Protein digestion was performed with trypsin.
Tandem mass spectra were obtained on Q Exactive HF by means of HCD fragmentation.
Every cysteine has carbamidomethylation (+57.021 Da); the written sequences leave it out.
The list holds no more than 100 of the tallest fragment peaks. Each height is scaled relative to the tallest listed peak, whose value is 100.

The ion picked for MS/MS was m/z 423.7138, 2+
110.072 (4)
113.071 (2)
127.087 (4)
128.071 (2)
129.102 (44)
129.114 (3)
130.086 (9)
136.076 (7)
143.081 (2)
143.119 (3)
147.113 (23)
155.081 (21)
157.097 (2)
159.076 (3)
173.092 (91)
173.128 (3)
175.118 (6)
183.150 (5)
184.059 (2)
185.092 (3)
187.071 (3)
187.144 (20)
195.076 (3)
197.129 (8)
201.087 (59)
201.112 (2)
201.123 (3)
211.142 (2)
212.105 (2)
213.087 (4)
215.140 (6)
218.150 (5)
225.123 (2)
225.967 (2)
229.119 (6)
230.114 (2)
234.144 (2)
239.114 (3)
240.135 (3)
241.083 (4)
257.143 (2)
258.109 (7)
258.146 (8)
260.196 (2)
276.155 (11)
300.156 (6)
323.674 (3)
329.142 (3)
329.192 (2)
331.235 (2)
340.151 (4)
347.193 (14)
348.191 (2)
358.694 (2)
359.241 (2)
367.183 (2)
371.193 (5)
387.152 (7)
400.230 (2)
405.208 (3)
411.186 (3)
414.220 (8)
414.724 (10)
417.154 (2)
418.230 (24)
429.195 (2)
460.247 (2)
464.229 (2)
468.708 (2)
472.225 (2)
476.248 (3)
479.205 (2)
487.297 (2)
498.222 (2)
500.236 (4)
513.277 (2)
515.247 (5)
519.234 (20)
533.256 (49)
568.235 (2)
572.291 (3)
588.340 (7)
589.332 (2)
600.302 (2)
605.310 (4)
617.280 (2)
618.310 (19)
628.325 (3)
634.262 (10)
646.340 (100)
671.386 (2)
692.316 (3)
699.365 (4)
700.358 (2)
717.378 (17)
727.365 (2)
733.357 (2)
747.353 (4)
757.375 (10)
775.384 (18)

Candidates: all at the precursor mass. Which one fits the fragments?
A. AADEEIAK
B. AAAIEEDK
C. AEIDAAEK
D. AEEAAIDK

Choice C (AEIDAAEK).

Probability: 0.99
Annotated peaks:
  129.102 y1-H2O
  130.086 y1-NH3
  143.081 internal AA
  147.113 y1
  159.076 internal DA-CO
  173.092 a2
  187.071 internal DA
  201.087 b2
  201.123 internal ID-CO
  229.119 internal ID
  258.109 internal DAA
  258.146 y2-H2O
  276.155 y2
  300.156 internal IDA
  323.674 y6^2+
  347.193 y3
  371.193 internal IDAA
  387.152 internal DAAE
  411.186 b4-H2O
  418.230 y4
  429.195 b4
  500.236 b5
  515.247 y5-H2O
  533.256 y5
  628.325 y6-H2O
  646.340 y6
  757.375 y7-H2O
  775.384 y7
Further peaks fit a co-eluting peptide: KVGDDIAK (2+, m/z 423.24): y2 218.150, y3 331.235, y6 618.310, b7 699.365, y7 717.378